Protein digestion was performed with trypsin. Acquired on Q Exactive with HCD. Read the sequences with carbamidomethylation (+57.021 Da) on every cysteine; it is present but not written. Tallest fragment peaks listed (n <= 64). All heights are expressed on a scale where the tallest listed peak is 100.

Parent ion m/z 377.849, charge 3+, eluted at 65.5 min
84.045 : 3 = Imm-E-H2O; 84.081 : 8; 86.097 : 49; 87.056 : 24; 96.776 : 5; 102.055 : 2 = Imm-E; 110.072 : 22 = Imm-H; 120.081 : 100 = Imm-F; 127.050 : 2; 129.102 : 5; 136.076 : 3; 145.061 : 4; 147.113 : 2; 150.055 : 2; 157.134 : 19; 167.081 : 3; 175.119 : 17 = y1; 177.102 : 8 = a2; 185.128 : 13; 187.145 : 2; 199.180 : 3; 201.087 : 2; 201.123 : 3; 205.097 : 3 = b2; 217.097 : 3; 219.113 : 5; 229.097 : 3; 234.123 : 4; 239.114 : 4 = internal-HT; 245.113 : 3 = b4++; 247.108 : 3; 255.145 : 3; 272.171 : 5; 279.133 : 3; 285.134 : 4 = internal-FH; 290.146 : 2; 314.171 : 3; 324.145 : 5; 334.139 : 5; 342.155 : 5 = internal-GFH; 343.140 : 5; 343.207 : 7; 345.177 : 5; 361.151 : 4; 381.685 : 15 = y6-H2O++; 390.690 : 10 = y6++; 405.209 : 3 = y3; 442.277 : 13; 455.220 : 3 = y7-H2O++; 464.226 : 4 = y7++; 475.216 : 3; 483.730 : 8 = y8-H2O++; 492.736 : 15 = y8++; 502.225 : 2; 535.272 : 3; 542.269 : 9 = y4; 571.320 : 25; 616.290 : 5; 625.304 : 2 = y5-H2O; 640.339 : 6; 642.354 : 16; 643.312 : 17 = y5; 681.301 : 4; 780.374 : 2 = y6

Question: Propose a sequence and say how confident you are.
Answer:
  FGFHTHTER (prob. 99%)

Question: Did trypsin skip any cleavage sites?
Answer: No missed sites.

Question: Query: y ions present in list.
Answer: y1, y3, y4, y5, y6, y7 and y8.

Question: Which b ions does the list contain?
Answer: b2 and b4.